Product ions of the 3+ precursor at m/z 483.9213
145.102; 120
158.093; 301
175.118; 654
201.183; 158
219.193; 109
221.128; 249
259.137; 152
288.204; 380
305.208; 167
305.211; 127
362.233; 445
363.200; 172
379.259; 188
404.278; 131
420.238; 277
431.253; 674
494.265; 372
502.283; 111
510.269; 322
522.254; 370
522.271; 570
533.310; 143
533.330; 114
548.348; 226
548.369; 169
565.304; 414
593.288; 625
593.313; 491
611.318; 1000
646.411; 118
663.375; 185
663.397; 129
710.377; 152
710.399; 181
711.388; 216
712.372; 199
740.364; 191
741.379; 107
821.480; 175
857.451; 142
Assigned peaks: y_1 +R 175.118; y_3 +ST 363.200; y_4 +F 510.269; y_5 +T 611.318; y_6 +V 710.377; y_7 +F 857.451; b_1 +(itraq8)-G 362.233; b_2 +C(cam) 522.271; b_3 +A 593.313; b_4 +F 740.364; y_1-17 158.093; y_2-17 259.137; a_2 494.265; a_3 565.304; a_4 712.372; whole tag 305.211
Plausible peptides:
1. (itraq8)-GC(cam)AFVTFSTR (high)
Modified residues: an iTRAQ 8-plex tag on the N-terminus and carbamidomethylation on C2
Precursor error: +2.2 ppm
Cleavages seen: 8 of 9
Source protein: RRM domain-containing protein (CELF2, A0ABI7XLR5)
Residues: 206-215
Stretches of unproven order: S8-T9

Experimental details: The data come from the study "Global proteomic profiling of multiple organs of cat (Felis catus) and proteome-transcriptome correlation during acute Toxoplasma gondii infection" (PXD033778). Organism of origin: Felis catus. Experimental condition: time: 7 days post-infection. Protein digestion was performed with trypsin. Note that the instrument was TripleTOF 5600.